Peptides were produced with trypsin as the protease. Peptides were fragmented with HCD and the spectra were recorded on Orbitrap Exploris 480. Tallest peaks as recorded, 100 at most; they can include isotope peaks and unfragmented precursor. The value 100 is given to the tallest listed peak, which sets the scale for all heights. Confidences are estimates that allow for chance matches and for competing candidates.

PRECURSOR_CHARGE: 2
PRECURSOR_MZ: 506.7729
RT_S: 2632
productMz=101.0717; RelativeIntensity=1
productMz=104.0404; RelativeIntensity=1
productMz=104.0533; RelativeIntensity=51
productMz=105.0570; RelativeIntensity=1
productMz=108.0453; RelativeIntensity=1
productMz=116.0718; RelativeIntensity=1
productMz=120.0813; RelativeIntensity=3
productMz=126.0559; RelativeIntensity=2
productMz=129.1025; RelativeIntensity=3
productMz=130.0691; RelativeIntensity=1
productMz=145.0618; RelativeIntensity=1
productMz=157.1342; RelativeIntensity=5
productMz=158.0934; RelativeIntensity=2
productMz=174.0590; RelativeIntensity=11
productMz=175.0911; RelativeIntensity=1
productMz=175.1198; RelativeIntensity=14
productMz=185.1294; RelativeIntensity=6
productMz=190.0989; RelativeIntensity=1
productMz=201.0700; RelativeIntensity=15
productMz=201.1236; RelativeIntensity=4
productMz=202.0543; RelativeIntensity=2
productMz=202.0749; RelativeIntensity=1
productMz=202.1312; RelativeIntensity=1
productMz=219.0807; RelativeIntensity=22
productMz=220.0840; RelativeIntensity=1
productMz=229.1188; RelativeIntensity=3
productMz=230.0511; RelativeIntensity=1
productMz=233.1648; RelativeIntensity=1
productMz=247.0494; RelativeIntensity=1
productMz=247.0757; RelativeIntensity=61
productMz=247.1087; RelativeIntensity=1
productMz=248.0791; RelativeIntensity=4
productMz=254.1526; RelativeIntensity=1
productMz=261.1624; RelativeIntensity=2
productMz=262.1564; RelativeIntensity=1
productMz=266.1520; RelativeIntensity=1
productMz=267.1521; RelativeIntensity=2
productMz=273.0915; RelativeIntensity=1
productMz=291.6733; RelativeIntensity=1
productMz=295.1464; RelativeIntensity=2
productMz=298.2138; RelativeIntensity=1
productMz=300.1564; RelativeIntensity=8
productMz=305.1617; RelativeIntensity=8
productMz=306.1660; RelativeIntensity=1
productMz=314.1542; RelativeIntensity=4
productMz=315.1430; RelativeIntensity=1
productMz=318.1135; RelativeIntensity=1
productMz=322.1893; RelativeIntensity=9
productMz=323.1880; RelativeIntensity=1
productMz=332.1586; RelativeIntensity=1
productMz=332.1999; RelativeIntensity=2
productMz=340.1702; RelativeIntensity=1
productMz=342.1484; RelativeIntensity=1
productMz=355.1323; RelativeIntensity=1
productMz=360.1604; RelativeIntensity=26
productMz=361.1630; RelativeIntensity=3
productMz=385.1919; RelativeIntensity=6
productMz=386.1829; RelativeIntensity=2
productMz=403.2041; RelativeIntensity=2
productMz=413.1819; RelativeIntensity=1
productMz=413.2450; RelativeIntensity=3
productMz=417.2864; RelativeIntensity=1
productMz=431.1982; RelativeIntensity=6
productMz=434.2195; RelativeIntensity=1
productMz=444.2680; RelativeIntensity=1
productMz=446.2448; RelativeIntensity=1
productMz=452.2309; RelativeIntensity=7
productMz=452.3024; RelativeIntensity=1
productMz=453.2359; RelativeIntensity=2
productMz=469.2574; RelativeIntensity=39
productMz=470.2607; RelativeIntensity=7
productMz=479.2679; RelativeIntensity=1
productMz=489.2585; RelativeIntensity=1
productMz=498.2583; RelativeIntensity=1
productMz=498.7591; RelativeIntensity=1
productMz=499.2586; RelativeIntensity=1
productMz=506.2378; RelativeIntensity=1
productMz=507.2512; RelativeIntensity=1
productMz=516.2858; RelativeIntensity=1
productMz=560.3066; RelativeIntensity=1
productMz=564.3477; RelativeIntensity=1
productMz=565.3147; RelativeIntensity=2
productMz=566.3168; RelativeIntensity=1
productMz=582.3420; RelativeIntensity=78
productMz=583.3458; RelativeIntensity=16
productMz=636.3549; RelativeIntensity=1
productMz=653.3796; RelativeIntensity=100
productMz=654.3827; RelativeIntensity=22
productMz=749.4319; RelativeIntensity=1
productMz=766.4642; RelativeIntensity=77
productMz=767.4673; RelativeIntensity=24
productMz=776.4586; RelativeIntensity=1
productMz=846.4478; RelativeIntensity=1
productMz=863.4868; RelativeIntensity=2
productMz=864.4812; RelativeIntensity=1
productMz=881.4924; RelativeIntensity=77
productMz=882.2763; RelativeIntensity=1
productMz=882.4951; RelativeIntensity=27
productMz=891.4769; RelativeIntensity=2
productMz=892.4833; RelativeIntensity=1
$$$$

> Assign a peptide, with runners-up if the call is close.
MDLALFFR (very strong, 99%)

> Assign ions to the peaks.
immonium M 104.0533
immonium M isotope 105.0570
immonium F 120.0813
internal LA-CO 157.1342
y1-NH3 158.0934
y1 175.1198
internal LA 185.1294
internal DL-CO 201.1236
a2 219.0807
a2 isotope 220.0840
internal DL 229.1188
internal LF-CO 233.1648
b2 247.0757
b2 isotope 248.0791
internal LF 261.1624
internal FF-CO 267.1521
y4++ 291.6733
internal FF 295.1464
internal LAL 298.2138
internal DLA 300.1564
y2-NH3 305.1617
y2-NH3 isotope 306.1660
y2 322.1893
internal ALF 332.1999
b3-H2O 342.1484
b3 360.1604
b3 isotope 361.1630
a4 403.2041
b4 431.1982
y3-NH3 452.2309
y3-NH3 isotope 453.2359
y3 469.2574
y3 isotope 470.2607
internal ALFF 479.2679
parent-NH3++ 498.2583
parent-NH3++ isotope 498.7591
y4-NH3 565.3147
y4-NH3 isotope 566.3168
y4 582.3420
y4 isotope 583.3458
y5-NH3 636.3549
y5 653.3796
y5 isotope 654.3827
y6-NH3 749.4319
y6 766.4642
y6 isotope 767.4673
y7-H2O 863.4868
y7 881.4924
y7 isotope 882.4951

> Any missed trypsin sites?
It has none.

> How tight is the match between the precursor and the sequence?
Compared with the calculated m/z (506.7679), the error amounts to +9.9 ppm.

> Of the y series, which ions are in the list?
y1, y2, y3, y4, y5, y6 and y7.

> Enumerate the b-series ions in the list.
b2, b3 and b4.